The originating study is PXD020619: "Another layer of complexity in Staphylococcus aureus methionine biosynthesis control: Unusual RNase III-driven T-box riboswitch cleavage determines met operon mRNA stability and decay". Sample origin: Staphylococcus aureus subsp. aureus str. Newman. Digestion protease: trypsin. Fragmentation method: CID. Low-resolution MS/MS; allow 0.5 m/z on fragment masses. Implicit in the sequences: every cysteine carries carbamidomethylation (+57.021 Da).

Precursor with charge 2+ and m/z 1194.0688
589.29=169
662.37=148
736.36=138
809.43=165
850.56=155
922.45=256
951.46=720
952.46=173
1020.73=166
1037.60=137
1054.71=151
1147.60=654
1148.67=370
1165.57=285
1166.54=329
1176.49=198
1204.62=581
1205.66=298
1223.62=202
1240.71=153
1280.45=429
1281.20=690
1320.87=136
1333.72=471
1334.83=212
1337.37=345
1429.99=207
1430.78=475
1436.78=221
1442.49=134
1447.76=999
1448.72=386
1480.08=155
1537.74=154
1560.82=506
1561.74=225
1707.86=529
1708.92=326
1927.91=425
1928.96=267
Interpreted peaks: y5 589.29 | b7-18 662.37 | y6 736.36 | b8-18 809.43 | y7 850.56 | b9-18 922.45 | y8 951.46 | y8 iso1 952.46 | b10-17 1037.60 | b10 1054.71 | y10 1147.60 | y10 iso1 1148.67 | b11-18 1165.57 | b11-17 1166.54 | y11 1204.62 | y11 iso1 1205.66 | b12-17 1223.62 | b12 1240.71 | y12 1333.72 | y12 iso1 1334.83 | b14 1436.78 | y13 1447.76 | y13 iso1 1448.72 | b15 1537.74 | y14 1560.82 | y14 iso1 1561.74 | y15 1707.86 | y15 iso1 1708.92 | y17 1927.91 | y17 iso1 1928.96
Putative peptide: AGSMIGYFLNEGPVTNFEQANK (confident)
Elemental formula: C106H159N27O34S; Calculated mass: 2386.1263 Da; Explained intensity: 77%; Organism: Staphylococcus aureus; Measured neutral mass: 2386.123 Da